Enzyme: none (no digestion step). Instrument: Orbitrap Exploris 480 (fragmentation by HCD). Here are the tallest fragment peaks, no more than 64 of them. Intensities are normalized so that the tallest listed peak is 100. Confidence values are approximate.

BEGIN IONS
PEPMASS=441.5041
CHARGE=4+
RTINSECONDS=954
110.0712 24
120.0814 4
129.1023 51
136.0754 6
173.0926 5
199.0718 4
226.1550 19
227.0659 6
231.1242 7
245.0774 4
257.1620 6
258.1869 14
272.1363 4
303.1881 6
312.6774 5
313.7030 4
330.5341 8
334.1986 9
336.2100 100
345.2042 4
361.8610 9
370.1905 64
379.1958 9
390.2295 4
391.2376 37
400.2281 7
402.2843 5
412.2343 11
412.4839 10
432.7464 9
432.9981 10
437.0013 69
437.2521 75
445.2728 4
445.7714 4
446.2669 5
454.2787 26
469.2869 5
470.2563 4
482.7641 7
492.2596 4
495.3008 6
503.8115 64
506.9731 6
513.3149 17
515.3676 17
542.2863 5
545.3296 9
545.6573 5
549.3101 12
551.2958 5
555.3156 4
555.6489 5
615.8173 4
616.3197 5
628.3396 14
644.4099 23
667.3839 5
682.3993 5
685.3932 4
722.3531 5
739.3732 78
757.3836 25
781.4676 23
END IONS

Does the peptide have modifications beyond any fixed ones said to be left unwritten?
No, none.

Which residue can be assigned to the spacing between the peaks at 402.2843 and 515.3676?
gap=113.0833; residue=leucine or isoleucine (L/I); residue mass=113.0841

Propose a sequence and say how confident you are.
EDIKRDPKHEIRKV
Chance of being right: 99%

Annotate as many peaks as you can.
y3 (402.28), y4 (515.37), y4++ (258.19), y5 (644.41), y6 (781.47), y6++ (391.24), y8++ (503.81), y8+++ (336.21), y11+++ (469.29), b2 (245.08), b6 (757.38), b6++ (379.20), b13+++ (549.31), y5-H2O++ (313.70), y8-NH3++ (495.30), b2-H2O (227.07), b5-H2O++ (312.68), b6-H2O (739.37), b6-H2O++ (370.19), b8-H2O++ (482.76), b9-H2O++ (551.30), b10-H2O++ (615.82), p-H2O++++ (437.00), p-NH3++++ (437.25), internal-PK (226.16), internal-RD (272.14), internal-KRD (400.23), internal-PKHE (492.26), internal-DIKR (513.31), imm. H (110.07), b10-H2O++ isotope (616.32)

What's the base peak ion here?
m/z 336.2100: y8+++, the last 8 residues (PKHEIRKV), charge 3+.